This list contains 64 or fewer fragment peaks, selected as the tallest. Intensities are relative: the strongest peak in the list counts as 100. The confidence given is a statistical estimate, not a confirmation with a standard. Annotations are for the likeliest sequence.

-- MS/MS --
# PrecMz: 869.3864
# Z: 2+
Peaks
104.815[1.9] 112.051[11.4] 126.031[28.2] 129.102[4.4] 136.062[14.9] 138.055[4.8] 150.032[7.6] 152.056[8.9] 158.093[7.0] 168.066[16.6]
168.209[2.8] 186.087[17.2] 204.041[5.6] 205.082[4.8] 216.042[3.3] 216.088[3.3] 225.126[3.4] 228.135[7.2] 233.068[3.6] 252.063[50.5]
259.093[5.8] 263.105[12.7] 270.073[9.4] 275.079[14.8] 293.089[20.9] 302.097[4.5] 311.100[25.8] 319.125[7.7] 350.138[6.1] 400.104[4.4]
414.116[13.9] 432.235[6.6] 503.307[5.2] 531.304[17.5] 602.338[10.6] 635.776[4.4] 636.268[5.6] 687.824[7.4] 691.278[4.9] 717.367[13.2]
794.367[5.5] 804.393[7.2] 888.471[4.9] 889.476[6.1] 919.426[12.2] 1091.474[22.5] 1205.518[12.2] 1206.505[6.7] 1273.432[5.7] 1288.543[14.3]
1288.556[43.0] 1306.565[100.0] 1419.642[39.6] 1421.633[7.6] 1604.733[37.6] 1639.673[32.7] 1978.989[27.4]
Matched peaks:
205.082	y2 +AD
319.125	y3 +N
432.235	b3 +RFQ
531.304	b4 +V
602.338	b5 +A
717.367	b6 +D
804.393	b7 +S
919.426	b8 +D
1091.474	b10 +GD
1205.518	b11 +N
1306.565	b12 +T
1419.642	b13 +L
1604.733	b15 +NA
302.097	y3-NH3
1288.556	b12-H2O
503.307	a4
158.093	internal NA-CO
186.087	internal NA
228.135	internal QV
Call: RFQVADSDGDNTLNAD (0.99)
Modifications: none
Molecular formula: C70H108N22O30
Error: -1.1 ppm
Intensity explained: 47%
Bonds covered: 12 of 15
From protein: Reticulocalbin-3 (A0A913XEB8)
Location: 162-177
Taxon: Exaiptasia diaphana
Measured neutral mass: 1736.758 Da
Order taken from the database: R1-Q3, G9-D10

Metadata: Organism: Exaiptasia diaphana. Experimental condition: material: whole anemones; extract: TiO2 phosphopeptide enrichment after high pH fractionation. The proteins underwent trypsin digestion. Where isotope peaks gave a fragment's charge, it was converted to its singly charged m/z.